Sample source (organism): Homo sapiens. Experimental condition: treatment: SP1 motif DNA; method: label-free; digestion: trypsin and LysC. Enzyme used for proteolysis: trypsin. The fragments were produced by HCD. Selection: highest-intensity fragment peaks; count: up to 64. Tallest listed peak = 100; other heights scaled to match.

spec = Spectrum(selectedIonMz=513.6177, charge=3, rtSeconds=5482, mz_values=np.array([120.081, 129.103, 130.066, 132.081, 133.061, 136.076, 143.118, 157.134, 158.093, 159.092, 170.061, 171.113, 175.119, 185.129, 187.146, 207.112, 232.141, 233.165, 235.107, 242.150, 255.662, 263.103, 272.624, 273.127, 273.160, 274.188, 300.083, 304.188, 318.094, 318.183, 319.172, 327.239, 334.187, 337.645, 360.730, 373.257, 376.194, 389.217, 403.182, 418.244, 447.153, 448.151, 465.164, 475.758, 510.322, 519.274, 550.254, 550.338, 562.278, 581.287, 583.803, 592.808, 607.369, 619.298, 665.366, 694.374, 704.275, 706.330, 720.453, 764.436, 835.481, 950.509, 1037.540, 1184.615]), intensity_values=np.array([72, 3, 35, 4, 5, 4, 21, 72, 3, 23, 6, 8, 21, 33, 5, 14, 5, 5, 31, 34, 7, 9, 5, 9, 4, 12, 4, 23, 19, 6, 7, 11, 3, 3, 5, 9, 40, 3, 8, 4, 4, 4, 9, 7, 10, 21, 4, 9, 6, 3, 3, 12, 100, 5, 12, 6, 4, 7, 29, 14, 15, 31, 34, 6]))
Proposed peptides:
- ALGLFSN[Deamidated]DIPHVVR [high]
Molecular formula: C70H111N19O20; Mass error: +3.9 ppm; Matched intensity: 71%; Bonds covered: 12 of 13; Order not shown by the fragments: A1-L2
Explained peaks: {"120.08": "imm. F", "143.12": "int. LG-CO", "157.13": "a2", "158.09": "y1-NH3", "171.11": "int. LG", "175.12": "y1", "185.13": "b2", "207.11": "int. FS-CO", "235.11": "int. FS", "242.15": "b3", "255.66": "y4^2+", "274.19": "y2", "300.08": "int. SN[Deamidated]D-H2O", "304.19": "y5^2+", "318.09": "int. SN[Deamidated]D", "318.18": "int. GLF", "334.19": "int. PHV", "360.73": "y6^2+", "373.26": "y3", "418.24": "y7^2+", "465.16": "int. FSN[Deamidated]D", "475.76": "y8^2+", "510.32": "y4", "519.27": "y9^2+", "583.80": "b11^2+", "592.81": "y10^2+", "607.37": "y5", "720.45": "y6", "835.48": "y7", "950.51": "y8", "1037.54": "y9", "1184.62": "y10"}